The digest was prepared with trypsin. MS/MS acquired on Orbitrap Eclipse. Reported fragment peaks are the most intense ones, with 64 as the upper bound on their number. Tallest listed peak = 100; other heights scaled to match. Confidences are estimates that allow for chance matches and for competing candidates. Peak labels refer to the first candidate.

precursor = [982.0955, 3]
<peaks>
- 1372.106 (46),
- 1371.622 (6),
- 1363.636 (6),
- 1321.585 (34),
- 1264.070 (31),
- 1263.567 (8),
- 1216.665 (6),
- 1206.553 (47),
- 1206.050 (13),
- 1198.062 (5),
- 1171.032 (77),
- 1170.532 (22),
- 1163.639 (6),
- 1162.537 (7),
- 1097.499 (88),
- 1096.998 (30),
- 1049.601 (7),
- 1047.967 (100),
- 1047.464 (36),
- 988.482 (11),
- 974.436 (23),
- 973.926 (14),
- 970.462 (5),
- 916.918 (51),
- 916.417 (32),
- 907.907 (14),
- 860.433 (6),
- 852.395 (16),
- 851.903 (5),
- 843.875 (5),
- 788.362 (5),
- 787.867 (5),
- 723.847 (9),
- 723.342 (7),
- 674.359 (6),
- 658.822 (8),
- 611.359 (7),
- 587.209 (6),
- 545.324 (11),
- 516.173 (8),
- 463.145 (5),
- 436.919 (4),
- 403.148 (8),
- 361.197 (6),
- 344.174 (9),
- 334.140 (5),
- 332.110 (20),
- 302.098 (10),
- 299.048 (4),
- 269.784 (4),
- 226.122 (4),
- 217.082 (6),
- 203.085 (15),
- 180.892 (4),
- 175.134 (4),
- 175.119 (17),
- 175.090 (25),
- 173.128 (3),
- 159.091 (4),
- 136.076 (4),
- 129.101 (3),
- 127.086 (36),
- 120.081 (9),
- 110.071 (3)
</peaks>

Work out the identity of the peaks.
120.08 [Imm-F], 159.09 [Imm-W], 175.09 [a2], 175.12 [y1], 203.09 [b2], 302.10 [internal-DDA], 332.11 [internal-TDD], 334.14 [internal-DAF], 344.17 [y2-NH3], 361.20 [y2], 403.15 [internal-TDDA], 516.17 [b5-H2O], 545.32 [y4], 587.21 [b6-H2O], 658.82 [y11(2+)], 674.36 [y5], 723.34 [y12(2+)], 723.85 [y12(2+)+i], 787.87 [y13(2+)], 788.36 [y13(2+)+i], 851.90 [y14(2+)], 860.43 [y7], 907.91 [y15-NH3(2+)], 916.42 [y15(2+)], 916.92 [y15(2+)+i], 970.46 [y8-H2O], 973.93 [y16(2+)], 974.44 [y16(2+)+i], 988.48 [y8], 1047.46 [y17(2+)], 1097.00 [y18(2+)], 1170.53 [y19(2+)], 1206.05 [y20(2+)], 1263.57 [y21(2+)]

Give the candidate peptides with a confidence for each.
1. AMTDDAFVFDEQEEGRDQGEEAIWR: 99%

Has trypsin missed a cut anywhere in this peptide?
1, C-terminal to R16.